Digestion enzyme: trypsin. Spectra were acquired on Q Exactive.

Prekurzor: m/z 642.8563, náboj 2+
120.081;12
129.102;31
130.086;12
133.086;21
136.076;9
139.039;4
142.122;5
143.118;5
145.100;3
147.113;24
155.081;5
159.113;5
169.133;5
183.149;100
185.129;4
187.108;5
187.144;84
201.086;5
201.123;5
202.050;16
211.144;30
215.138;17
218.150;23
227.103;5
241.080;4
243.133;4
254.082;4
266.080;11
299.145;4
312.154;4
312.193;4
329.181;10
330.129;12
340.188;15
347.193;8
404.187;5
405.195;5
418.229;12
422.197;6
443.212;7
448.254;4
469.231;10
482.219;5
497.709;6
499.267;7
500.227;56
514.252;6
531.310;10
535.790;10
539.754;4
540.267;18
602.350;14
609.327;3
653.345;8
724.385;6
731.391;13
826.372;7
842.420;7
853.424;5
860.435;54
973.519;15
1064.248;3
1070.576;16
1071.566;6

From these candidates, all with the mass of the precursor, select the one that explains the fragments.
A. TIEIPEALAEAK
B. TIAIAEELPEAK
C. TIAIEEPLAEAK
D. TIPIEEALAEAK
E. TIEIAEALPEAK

Result: D, TIPIEEALAEAK. The counts of b and y ions that match are 10 for A, 6 for B, 8 for C, 13 for D and 6 for E.

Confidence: 0.99
Fragment ions: y1-H2O at 129.102; y1-NH3 at 130.086; y1 at 147.113; IP-CO internal at 183.149; AL internal at 185.129; a2 at 187.144; EA internal at 201.086; y2-NH3 at 201.123; IP internal at 211.144; b2 at 215.138; y2 at 218.150; IE internal at 243.133; b3 at 312.193; y3-H2O at 329.181; EEA internal at 330.129; PIE internal at 340.188; y3 at 347.193; y4 at 418.229; IEEA internal at 443.212; PIEE internal at 469.231; y5 at 531.310; y10²⁺ at 535.790; PIEEA internal at 540.267; y6 at 602.350; PIEEAL internal at 653.345; y7 at 731.391; y8-H2O at 842.420; y8 at 860.435; y9 at 973.519; y10 at 1070.576